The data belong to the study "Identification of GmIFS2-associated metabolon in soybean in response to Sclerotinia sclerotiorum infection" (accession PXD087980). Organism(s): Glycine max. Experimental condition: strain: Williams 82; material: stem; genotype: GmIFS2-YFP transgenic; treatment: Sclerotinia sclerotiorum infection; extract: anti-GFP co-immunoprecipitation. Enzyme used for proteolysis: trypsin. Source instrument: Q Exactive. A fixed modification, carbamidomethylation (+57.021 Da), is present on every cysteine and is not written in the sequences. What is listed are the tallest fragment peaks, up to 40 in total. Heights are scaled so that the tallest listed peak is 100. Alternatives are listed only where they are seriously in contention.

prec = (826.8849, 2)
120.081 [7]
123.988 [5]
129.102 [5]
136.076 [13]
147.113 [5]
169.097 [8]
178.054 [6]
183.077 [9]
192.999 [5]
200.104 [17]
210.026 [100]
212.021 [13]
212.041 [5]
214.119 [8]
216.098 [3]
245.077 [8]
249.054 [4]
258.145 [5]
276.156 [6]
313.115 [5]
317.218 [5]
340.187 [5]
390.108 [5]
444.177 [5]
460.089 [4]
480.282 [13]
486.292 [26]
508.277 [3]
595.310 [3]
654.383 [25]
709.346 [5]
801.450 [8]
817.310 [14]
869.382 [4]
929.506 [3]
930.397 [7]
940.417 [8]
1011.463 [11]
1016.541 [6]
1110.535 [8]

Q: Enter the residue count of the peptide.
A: The peptide has 15 residues.

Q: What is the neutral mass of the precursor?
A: From (m/z − 1.00728) × 2 we get 1651.755 Da.

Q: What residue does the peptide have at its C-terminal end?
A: Lysine, written K.

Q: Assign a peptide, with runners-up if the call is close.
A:
* AQEDVVAACNDYGIK (secure)

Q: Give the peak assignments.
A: [(129.102, "y(1)-H2O"), (136.076, "Imm-Y"), (147.113, "y(1)"), (183.077, "b(2)-NH3"), (200.104, "b(2)"), (317.218, "y(3)"), (390.108, "CND internal"), (444.177, "b(4)"), (480.282, "y(4)"), (595.310, "y(5)"), (709.346, "y(6)"), (869.382, "y(7)"), (940.417, "y(8)"), (1011.463, "y(9)"), (1110.535, "y(10)")]

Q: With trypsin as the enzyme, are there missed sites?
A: No site was missed.

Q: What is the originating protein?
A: phosphoenolpyruvate carboxylase (PEPC17, I1LCU6), residues 713 to 727.

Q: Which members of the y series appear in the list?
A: y1, y3, y4, y5, y6, y7, y8, y9 and y10.

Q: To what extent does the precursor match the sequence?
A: The mass error is +2.5 ppm, as the calculated m/z is 826.8829.